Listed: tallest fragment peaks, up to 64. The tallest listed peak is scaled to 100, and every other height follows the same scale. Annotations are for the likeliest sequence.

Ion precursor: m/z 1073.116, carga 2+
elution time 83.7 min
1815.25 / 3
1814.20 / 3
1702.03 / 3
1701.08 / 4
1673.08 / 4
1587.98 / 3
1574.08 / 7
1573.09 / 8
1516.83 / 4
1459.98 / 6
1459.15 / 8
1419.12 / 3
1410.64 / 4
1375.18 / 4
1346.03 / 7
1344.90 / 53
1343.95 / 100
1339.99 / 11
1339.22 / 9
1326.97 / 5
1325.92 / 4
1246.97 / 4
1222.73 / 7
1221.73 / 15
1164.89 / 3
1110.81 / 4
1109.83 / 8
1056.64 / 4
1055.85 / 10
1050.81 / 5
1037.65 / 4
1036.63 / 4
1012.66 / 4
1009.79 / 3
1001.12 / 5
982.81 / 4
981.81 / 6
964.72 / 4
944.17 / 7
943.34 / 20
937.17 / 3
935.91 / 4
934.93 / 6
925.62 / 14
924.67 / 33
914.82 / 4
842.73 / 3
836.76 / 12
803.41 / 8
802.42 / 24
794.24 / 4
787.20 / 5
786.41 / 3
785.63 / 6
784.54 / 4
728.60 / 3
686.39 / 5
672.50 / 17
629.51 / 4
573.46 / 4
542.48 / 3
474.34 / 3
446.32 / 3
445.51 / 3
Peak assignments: 445.51 [y5] | 629.51 [y7] | 728.60 [y8] | 924.67 [y10] | 1109.83 [y11] | 1246.97 [y12] | 1343.95 [y13] | 672.50 [y13++] | 1459.15 [y14] | 1573.09 [y15] | 787.20 [y15++] | 836.76 [y16++] | 914.82 [y18++] | 943.34 [y19++] | 474.34 [b5] | 573.46 [b6] | 802.42 [b8] | 1036.63 [b10] | 1221.73 [b11] | 1516.83 [b14] | 1587.98 [b15] | 1701.08 [b16] | 1814.20 [b17] | 1325.92 [y13-H2O] | 1326.97 [y13-NH3] | 784.54 [b8-H2O] | 446.32 [a5] | 1673.08 [a16] | 803.41 [b8 isotope] | 925.62 [y10 isotope] | 1110.81 [y11 isotope] | 1222.73 [b11 isotope] | 1344.90 [y13 isotope] | 1459.98 [y14 isotope] | 1574.08 [y15 isotope] | 1702.03 [b16 isotope] | 1815.25 [b17 isotope]
Rank 1: FIGGVVNDPHK[Carbamidomethyl]PVVAILGGAK
Certainty: favoured

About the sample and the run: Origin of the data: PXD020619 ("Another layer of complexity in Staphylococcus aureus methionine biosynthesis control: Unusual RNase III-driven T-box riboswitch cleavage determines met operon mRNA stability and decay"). The sample was prepared from Staphylococcus aureus subsp. aureus str. Newman. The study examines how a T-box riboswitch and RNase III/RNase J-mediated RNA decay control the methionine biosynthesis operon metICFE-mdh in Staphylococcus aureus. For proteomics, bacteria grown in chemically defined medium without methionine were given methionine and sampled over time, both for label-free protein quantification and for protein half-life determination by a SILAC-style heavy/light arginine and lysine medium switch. Experimental condition: strain: Newman; material: cells; medium: chemically defined medium without methionine; treatment: methionine addition after methionine deprivation; dose: 10 mM methionine; time: 240 min after methionine addition; method: Orbitrap Elite, label-free. The protein sample was treated with trypsin for digestion. The data were collected using CID fragmentation. Fragment tolerance: 0.5 m/z.